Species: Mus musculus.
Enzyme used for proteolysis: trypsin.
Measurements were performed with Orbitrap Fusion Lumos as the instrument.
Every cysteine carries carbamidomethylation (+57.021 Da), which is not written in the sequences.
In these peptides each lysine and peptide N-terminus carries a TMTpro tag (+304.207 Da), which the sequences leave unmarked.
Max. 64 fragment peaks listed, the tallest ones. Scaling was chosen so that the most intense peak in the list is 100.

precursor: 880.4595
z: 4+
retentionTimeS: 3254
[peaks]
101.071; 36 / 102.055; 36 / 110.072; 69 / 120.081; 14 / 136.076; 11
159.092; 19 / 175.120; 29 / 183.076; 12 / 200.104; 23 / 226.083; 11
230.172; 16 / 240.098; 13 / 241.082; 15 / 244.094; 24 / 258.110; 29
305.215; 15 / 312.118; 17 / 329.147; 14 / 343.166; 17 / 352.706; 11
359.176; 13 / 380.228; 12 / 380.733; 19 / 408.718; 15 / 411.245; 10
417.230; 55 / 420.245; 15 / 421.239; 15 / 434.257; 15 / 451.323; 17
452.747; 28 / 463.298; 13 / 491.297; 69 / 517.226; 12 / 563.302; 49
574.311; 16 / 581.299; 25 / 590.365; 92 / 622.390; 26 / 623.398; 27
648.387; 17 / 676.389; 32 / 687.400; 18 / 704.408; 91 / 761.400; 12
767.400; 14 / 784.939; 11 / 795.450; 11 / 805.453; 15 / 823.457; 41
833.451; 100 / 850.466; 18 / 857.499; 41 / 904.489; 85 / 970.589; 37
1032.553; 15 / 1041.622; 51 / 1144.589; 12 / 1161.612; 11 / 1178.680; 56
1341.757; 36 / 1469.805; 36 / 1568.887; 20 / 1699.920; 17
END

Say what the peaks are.
175.12 -> y1 +R, 411.25 -> y3 +HV, 574.31 -> y4 +Y, 687.40 -> y5 +L, 857.50 -> y7 +GL, 970.59 -> y8 +L, 1041.62 -> y9 +A, 1178.68 -> y10 +H, 1341.76 -> y11 +Y, 1469.81 -> y12 +Q, 1568.89 -> y13 +V, 784.94 -> y13^2, 1699.92 -> y14 +M, 850.47 -> y14^2, 491.30 -> b1 +W, 590.37 -> b2 +V, 704.41 -> b3 +N, 833.45 -> b4 +E, 904.49 -> b5 +A, 1032.55 -> b6 +Q, 463.30 -> a1, 805.45 -> a4, 200.10 -> AQ internal, 226.08 -> NE-18 internal, 240.10 -> QE-18 internal, 244.09 -> NE internal, 258.11 -> QE internal, 329.15 -> EAQ internal, 343.17 -> VNE internal, 359.18 -> NIM internal, 101.07 -> imm Q, 102.06 -> imm E, 110.07 -> imm H, 136.08 -> imm Y, 159.09 -> imm W, 305.22 -> cleaved tag

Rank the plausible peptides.
WVNEAQEAASSDNIMVQYHALGLLYHVR (good)

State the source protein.
Coatomer subunit gamma-1 (Copg1, Q9QZE5), residues 177 to 204.

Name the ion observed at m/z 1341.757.
For m/z 1341.757, the assignment is y11: the last 11 residues (YHALGLLYHVR), charge 1+.

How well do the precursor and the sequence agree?
Calculated m/z 880.4507 implies an error of +10.0 ppm.

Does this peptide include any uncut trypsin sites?
None present.